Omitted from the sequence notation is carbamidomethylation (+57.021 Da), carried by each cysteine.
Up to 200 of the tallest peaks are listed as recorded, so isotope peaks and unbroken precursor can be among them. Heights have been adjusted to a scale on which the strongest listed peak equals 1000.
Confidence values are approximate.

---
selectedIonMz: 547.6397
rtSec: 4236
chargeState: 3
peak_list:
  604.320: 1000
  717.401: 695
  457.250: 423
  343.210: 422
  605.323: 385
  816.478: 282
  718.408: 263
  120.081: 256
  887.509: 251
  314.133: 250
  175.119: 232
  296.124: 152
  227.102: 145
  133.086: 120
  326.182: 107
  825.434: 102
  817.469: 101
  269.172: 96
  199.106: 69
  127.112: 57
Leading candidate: IDVPESLAVLFNPAR
Assignment confidence: almost certain
Runners-up: none close
Mods: none
Formula: C75H121N19O22
Calculated monoisotopic mass: 1639.8934 Da
Mass error: +2.4 ppm
Explained intensity: 93%
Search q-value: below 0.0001
Stretches of unproven order: I1-L7, P13-A14
Explained peaks: F immonium (120.081) | y1 (175.119) | int PE-CO (199.106) | int PE (227.102) | int PES-H2O (296.124) | int PES (314.133) | y3-NH3 (326.182) | y3 (343.210) | y4 (457.250) | y5 (604.320) | y5 isotope (605.323) | y6 (717.401) | y6 isotope (718.408) | y7 (816.478) | b8 (825.434) | y8 (887.509)

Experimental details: Proteins were cut into peptides with trypsin. The spectra come from Q Exactive HF, and fragmentation was by HCD.